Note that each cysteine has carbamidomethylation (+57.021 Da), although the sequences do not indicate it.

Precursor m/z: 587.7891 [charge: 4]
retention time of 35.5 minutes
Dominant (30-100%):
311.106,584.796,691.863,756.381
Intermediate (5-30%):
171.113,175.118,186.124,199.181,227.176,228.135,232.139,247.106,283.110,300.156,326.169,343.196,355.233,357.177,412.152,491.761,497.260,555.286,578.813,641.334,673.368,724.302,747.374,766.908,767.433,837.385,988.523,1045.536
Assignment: M(ox)YTPTGGIETLGELRTDQHGR
P(correct): 99%
Not ruled out: none
Modifications: oxidation on M1 | Monoisotopic mass: 2347.1227 Da | Precursor error: +2.0 ppm | Explained intensity: 79% | Bond coverage: 12 of 20 | Observed mass: 2347.127 Da | Order not shown by the fragments: M1-Y2, P4-G7, G12-E13, L14-R15, T16-D17, Q18-H19
What each peak is: 171.113 = int(GI), 175.118 = y1, 228.135 = int(GGI), 232.139 = y2, 247.106 = b2-CH4SO, 283.110 = a2, 300.156 = int(TPT), 311.106 = b2, 357.177 = y6++, 412.152 = b3, 491.761 = y8++, 497.260 = y4, 584.796 = y10++, 641.334 = y11++, 691.863 = y12++, 724.302 = b7, 747.374 = y13-H2O++, 756.381 = y13++, 837.385 = b8

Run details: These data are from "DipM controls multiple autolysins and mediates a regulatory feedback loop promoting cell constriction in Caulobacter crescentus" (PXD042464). The sample analysed here came from Caulobacter vibrioides. Sample details: strain: NA1000 derivative; material: cells; extract: anti-FLAG co-immunoprecipitation after formaldehyde crosslinking. Protease: trypsin. Measured on Q Exactive Plus (HCD).